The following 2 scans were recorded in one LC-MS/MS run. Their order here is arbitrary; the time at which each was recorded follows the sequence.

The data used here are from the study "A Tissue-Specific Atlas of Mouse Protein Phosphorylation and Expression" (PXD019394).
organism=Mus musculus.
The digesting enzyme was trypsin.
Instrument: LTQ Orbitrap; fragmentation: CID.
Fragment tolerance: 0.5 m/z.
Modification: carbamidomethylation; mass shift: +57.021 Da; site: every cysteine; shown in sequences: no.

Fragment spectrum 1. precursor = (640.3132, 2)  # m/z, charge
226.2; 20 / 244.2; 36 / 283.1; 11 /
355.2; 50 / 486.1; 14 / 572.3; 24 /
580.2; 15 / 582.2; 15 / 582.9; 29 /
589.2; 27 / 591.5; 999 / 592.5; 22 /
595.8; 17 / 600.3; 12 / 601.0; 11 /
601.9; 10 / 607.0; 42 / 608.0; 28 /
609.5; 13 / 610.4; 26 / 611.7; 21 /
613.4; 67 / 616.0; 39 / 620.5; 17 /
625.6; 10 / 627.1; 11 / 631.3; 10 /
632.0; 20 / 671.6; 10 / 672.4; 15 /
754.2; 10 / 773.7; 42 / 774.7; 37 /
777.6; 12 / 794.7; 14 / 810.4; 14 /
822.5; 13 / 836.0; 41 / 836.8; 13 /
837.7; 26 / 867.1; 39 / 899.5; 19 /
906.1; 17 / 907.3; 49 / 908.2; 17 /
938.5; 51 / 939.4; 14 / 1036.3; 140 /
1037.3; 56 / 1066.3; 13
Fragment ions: y2 +PK = 244.2 | b7 = 907.3 | b8 +E = 1036.3 | y3-H2O = 355.2 | b3-H3PO4 = 283.1 | b8-H3PO4 = 938.5 | parent-H3PO4²⁺ = 591.5 | b7+i = 908.2 | b8-H3PO4+i = 939.4 | b8+i = 1037.3
Candidate: RGS(+79.97)NIWLEPK (confidence 99%)
tR = 41.2 min

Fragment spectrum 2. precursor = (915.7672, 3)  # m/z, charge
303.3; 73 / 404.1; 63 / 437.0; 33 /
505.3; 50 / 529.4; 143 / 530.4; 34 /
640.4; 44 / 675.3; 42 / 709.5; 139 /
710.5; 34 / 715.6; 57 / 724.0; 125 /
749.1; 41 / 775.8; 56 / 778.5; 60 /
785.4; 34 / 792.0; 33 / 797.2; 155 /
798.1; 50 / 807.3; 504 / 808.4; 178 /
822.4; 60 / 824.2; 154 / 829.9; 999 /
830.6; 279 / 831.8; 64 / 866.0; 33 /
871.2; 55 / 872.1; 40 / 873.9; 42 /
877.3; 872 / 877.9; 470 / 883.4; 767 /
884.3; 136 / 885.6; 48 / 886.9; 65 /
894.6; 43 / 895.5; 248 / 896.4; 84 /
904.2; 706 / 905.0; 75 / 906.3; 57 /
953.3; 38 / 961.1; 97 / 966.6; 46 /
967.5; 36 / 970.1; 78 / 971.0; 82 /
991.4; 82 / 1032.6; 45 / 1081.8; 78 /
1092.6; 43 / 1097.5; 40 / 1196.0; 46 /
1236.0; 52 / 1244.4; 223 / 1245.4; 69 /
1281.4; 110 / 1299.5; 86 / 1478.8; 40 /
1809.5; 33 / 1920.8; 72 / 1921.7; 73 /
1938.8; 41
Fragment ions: y2 +KR = 303.3 | y4 +PE = 529.4 | y6 +PT(+79.97) = 807.3 | y6²⁺ = 404.1 | y8 +AI = 991.4 | y9 +T = 1092.6 | y12²⁺ +PQE = 724.0 | y16²⁺ = 966.6 | y18²⁺ +TE = 1081.8 | y21²⁺ +PVE = 1244.4 | y21³⁺ = 829.9 | b11 = 1299.5 | b15²⁺ = 877.9 | b17 +AI = 1938.8 | b17²⁺ = 970.1 | y6-H3PO4 = 709.5 | y7-H3PO4 = 822.4 | y18-H3PO4²⁺ = 1032.6 | b4-H2O = 437.0 | b8-H2O = 895.5 | b17-H2O = 1920.8 | b17-H2O²⁺ = 961.1 | y21-NH3³⁺ or y21-H2O³⁺ = 824.2 | parent-H3PO4³⁺ = 883.4 | y4+i = 530.4 | y6+i = 808.4 | b8-H2O+i = 896.4 | b17-H2O+i = 1921.7
Candidate: EEPVETEVKEEPQETAIPT(+79.97)PEKR (confidence 99%)
tR = 36.5 min